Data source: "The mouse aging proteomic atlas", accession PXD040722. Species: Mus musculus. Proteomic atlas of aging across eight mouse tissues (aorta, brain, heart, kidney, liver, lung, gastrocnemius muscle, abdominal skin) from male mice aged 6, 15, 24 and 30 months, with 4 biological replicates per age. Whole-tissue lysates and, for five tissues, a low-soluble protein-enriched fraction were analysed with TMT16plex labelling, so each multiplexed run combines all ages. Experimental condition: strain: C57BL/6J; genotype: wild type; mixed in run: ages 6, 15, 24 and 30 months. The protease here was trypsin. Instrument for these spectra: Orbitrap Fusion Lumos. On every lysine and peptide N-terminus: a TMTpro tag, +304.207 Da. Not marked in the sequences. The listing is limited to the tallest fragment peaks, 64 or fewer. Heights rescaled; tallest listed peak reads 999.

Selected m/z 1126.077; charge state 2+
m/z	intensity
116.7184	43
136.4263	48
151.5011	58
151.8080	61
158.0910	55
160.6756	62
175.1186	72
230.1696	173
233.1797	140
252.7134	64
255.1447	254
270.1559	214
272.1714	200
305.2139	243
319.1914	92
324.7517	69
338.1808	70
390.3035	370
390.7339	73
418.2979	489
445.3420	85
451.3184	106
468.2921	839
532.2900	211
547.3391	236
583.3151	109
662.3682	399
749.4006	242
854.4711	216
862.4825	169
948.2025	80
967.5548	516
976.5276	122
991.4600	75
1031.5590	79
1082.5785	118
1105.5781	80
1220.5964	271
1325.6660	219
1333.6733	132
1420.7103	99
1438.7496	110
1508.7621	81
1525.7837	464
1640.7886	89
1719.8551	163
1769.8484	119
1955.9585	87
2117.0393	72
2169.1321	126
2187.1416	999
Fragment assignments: y1+ 175.1186; y2+ 272.1714; y4+ 532.2900; y9+ 1031.5590; b1+ 418.2979; b2+ 547.3391; b3+ 662.3682; b4+ 749.4006; b5+ 862.4825; b6+ 976.5276; b7+ 1105.5781; b8+ 1220.5964; b9+ 1333.6733; b10+ 1420.7103; b13+ 1719.8551; y1-NH3+ 158.0910; y2-NH3+ 255.1447; y4-CH4SO+ 468.2921; y5-CH4SO+ 583.3151; y8-CH4SO+ 854.4711; y9-CH4SO+ 967.5548; y10-CH4SO+ 1082.5785; y12-CH4SO+ 1325.6660; y13-CH4SO+ 1438.7496; y14-CH4SO+ 1525.7837; y16-CH4SO+ 1769.8484; a1+ 390.3035; whole tag 305.2139
Ranked matches: {"IEDSINEDLSLADLM[Oxidation]PR": "99%"}
Elemental formula: C89[13C]7H160N22[15N]2O35S
Calculated monoisotopic mass: 2250.1374 Da
Matched intensity: 69%
Bond coverage: 13 of 16
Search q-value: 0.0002
Neutral mass: 2250.139 Da
Order taken from the database: L11-D13, L14-M15